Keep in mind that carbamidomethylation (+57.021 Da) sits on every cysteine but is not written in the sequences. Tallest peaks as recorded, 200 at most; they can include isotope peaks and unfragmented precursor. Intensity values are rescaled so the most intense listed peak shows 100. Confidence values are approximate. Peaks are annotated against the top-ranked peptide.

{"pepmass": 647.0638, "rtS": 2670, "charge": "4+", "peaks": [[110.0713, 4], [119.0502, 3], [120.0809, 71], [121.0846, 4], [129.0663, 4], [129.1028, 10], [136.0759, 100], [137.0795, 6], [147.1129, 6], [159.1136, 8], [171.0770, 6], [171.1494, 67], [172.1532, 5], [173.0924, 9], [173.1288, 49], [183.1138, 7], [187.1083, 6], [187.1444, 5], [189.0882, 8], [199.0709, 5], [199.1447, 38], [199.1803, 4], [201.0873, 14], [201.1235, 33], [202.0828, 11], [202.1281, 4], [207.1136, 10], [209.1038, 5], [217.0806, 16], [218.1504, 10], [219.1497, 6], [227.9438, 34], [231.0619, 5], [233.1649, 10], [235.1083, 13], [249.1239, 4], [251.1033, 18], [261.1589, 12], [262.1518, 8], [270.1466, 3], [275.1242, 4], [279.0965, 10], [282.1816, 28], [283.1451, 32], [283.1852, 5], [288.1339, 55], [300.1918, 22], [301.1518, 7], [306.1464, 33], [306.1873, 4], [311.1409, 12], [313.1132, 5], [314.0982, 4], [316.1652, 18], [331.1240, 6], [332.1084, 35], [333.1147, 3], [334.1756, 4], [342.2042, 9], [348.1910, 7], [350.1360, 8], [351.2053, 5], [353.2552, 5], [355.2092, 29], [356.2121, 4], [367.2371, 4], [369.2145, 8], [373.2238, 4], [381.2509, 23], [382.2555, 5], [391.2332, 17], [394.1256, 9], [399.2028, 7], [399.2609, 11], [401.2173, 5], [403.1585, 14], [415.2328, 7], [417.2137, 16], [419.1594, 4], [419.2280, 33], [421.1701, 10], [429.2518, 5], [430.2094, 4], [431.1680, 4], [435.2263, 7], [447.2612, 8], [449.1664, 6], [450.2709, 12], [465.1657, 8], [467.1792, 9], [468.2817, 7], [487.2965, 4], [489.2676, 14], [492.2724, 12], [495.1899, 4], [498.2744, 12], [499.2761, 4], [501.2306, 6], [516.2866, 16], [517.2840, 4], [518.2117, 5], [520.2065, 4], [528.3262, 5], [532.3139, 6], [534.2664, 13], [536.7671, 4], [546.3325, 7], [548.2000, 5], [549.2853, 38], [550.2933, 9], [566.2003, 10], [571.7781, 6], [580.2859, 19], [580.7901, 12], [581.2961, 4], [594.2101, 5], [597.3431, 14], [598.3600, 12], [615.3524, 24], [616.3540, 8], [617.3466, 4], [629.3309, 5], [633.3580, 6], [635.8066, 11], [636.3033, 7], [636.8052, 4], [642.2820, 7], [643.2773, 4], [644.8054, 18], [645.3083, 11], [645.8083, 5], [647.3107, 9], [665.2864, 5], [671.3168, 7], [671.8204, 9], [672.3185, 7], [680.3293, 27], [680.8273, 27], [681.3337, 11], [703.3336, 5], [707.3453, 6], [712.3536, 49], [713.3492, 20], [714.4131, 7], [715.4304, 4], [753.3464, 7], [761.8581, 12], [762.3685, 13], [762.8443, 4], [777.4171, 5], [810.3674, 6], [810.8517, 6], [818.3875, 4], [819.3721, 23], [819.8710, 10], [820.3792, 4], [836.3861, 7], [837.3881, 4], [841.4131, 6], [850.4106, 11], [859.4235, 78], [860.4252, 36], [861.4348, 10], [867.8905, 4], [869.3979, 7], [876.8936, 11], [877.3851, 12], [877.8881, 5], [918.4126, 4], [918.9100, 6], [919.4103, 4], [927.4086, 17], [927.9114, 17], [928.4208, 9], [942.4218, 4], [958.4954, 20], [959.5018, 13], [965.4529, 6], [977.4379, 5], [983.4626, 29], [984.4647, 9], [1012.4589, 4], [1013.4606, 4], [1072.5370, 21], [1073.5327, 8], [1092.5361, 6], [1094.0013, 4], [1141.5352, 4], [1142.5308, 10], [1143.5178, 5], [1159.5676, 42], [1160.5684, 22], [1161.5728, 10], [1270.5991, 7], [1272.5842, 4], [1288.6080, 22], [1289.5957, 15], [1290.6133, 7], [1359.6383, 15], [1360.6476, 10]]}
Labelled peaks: 110.07 -> immonium H, 120.08 -> immonium F, 121.08 -> immonium F 13C, 129.10 -> y1-H2O, 136.08 -> immonium Y, 137.08 -> immonium Y 13C, 147.11 -> y1, 159.11 -> internal-SV-CO, 171.15 -> a2, 172.15 -> a2 13C, 173.09 -> internal-AE-CO, 187.11 -> internal-SV, 189.09 -> internal-TD-CO, 199.07 -> internal-TD-H2O, 199.14 -> b2, 201.09 -> internal-AE, 201.12 -> y2-NH3, 202.08 -> internal-SN, 202.13 -> y2-NH3 13C, 207.11 -> internal-FS-CO, 209.10 -> internal-HA, 217.08 -> internal-TD, 218.15 -> y2, 231.06 -> internal-DD, 235.11 -> internal-FS, 251.10 -> internal-DY-CO, 275.12 -> internal-HH, 279.10 -> internal-DY, 282.18 -> b3-H2O, 283.15 -> internal-FY-CO, 283.19 -> b3-H2O 13C, 300.19 -> b3, 301.15 -> internal-SNV, 311.14 -> internal-FY, 313.11 -> internal-ESN-H2O, 314.10 -> internal-TDD-H2O, 316.17 -> internal-VFS-H2O, 331.12 -> internal-ESN, 332.11 -> internal-TDD, 333.11 -> internal-TDD 13C, 334.18 -> internal-VFS, 348.19 -> internal-TVF, 350.14 -> internal-DYA, 355.21 -> y3, 356.21 -> y3 13C, 381.25 -> b4-H2O, 382.26 -> b4-H2O 13C, 394.13 -> internal-DDY, 399.26 -> b4, 435.23 -> internal-TVFS, 447.26 -> internal-VTVF, 465.17 -> internal-DDYA, 492.27 -> y4, 536.77 -> y9^2+, 546.33 -> b5, 549.29 -> y5, 550.29 -> y5 13C, 571.78 -> y10-NH3^2+, 580.29 -> y10^2+, 580.79 -> y10^2+ 13C, 581.30 -> y10^2+ 13C2, 615.35 -> b6-H2O, 616.35 -> b6-H2O 13C, 633.36 -> b6, 635.81 -> y11-H2O^2+, 636.30 -> y11-H2O^2+ 13C, 636.81 -> y11-H2O^2+ 13C2, 644.81 -> y11^2+, 645.31 -> y11^2+ 13C, 645.81 -> y11^2+ 13C2, 671.32 -> y12-H2O^2+, 671.82 -> y12-NH3^2+, 672.32 -> y12-NH3^2+ 13C, 680.33 -> y12^2+, 680.83 -> y12^2+ 13C, 681.33 -> y12^2+ 13C2, 712.35 -> y6, 714.41 -> b7-H2O, 753.35 -> y13-NH3^2+, 761.86 -> y13^2+, 810.37 -> y14-H2O^2+, 810.85 -> y14-NH3^2+, 819.37 -> y14^2+, 819.87 -> y14^2+ 13C, 820.38 -> y14^2+ 13C2, 859.42 -> y7, 860.43 -> y7 13C, 861.43 -> y7 13C2, 876.89 -> y15^2+, 918.41 -> y16-H2O^2+, 918.91 -> y16-H2O^2+ 13C, 919.41 -> y16-H2O^2+ 13C2, 927.41 -> y16^2+, 927.91 -> y16^2+ 13C, 928.42 -> y16^2+ 13C2, 958.50 -> y8, 959.50 -> y8 13C, 1072.54 -> y9, 1073.53 -> y9 13C, 1094.00 -> y19^2+, 1142.53 -> y10-NH3, 1143.52 -> y20^2+, 1159.57 -> y10, 1160.57 -> y10 13C, 1161.57 -> y10 13C2, 1270.60 -> y11-H2O, 1288.61 -> y11, 1359.64 -> y12, 1360.65 -> y12 13C
Peptide matches:
1. VVTVFSVTDDYAESNVFYGHHAK (very high, 99%)
PTMs: none | Molecular formula: C118H169N29O37 | Error: +1.0 ppm | Matched intensity: 66% | Cleavages seen: 21 of 22 | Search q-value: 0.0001 | Observed mass: 2584.226 Da | Order not shown by the fragments: none

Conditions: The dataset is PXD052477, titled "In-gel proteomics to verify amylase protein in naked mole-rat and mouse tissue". Species in the dataset: Mus musculus and Heterocephalus glaber. The study asks how naked mole-rat hearts handle glycogen under anoxia and whether amylase protein is present in naked mole-rat and mouse organs. Heart, liver and brain homogenates from both species were separated by SDS-PAGE, and bands in the expected amylase size ranges were excised and analysed by proteomics to verify amylase. Sample conditions: extract: in-gel tryptic digest. Enzyme used for proteolysis: trypsin. Setup: Orbitrap Exploris 480, HCD.